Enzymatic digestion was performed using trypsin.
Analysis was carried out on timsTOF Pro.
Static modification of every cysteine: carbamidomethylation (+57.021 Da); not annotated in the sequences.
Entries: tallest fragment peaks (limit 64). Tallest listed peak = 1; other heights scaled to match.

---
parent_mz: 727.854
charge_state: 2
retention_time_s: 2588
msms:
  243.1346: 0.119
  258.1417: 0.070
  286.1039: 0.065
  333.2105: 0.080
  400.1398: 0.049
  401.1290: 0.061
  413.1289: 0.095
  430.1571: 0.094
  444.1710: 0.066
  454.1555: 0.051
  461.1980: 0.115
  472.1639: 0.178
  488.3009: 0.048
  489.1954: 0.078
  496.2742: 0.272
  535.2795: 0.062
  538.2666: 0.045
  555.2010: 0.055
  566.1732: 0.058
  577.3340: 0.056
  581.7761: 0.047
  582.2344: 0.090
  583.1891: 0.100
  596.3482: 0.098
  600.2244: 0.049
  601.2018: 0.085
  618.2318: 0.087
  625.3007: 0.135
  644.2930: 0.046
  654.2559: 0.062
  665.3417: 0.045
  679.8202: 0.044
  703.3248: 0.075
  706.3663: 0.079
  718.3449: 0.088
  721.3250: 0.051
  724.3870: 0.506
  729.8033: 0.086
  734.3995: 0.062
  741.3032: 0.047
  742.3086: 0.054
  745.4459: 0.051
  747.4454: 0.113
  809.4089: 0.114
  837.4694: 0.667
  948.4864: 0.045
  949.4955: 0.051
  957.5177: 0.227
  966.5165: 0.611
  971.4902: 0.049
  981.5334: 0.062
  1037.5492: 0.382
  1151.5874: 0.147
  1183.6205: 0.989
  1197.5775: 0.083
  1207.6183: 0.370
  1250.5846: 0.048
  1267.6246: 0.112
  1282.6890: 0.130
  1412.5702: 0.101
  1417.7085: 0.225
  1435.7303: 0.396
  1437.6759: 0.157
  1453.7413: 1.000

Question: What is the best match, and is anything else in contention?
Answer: STDNAELEVYSVK, confident, 99%

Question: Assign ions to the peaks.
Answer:
- 333.2105: y3+
- 496.2742: y4+
- 724.3870: y6+
- 837.4694: y7+
- 966.5165: y8+
- 1037.5492: y9+
- 1151.5874: y10+
- 489.1954: b5+
- 618.2318: b6+
- 577.3340: y5-H2O+
- 706.3663: y6-H2O+
- 948.4864: y8-H2O+
- 949.4955: y8-NH3+
- 625.3007: y11-NH3++
- 286.1039: b3-H2O+
- 400.1398: b4-H2O+
- 401.1290: b4-NH3+
- 472.1639: b5-NH3+
- 600.2244: b6-H2O+
- 601.2018: b6-NH3+
- 461.1980: a5+
- 430.1571: internal DNAE

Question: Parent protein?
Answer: Inter-alpha-trypsin inhibitor heavy chain H3 (LOC115150790, A0A673ZRR6, Salmo trutta), residues 47 to 59.

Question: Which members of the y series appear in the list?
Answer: y3, y4, y6, y7, y8, y9 and y10.

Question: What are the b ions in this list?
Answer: b5 and b6.

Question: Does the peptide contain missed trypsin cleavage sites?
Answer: No missed sites.